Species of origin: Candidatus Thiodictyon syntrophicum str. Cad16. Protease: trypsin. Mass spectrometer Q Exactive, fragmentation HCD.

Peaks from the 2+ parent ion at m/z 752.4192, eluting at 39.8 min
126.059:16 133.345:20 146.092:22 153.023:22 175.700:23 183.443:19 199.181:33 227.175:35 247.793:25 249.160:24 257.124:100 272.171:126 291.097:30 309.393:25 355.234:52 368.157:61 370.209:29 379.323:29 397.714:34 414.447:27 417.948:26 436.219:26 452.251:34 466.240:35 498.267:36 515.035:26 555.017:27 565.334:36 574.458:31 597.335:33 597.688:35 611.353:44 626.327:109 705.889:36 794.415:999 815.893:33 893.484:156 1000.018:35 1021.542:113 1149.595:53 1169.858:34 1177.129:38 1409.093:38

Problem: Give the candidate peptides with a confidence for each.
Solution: ILQQQVPAPGAEPR
Chance of being right: 0.99

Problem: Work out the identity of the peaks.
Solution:
m/z 794.42: y8
m/z 893.48: y9
m/z 272.17: y2
m/z 1021.54: y10
m/z 626.33: y6
m/z 257.12: internal QQ
m/z 1149.60: y11
m/z 355.23: b3
m/z 611.35: b5
m/z 498.27: internal LQQQ
m/z 227.18: b2
m/z 397.71: y8++
m/z 199.18: a2
m/z 370.21: internal LQQ

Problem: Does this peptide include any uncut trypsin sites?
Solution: No missed sites.

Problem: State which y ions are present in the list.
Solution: y2, y6, y8, y9, y10 and y11.

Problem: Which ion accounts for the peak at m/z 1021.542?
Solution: m/z 1021.542 is assigned as y10, that is, the last 10 residues (QVPAPGAEPR), charge 1+.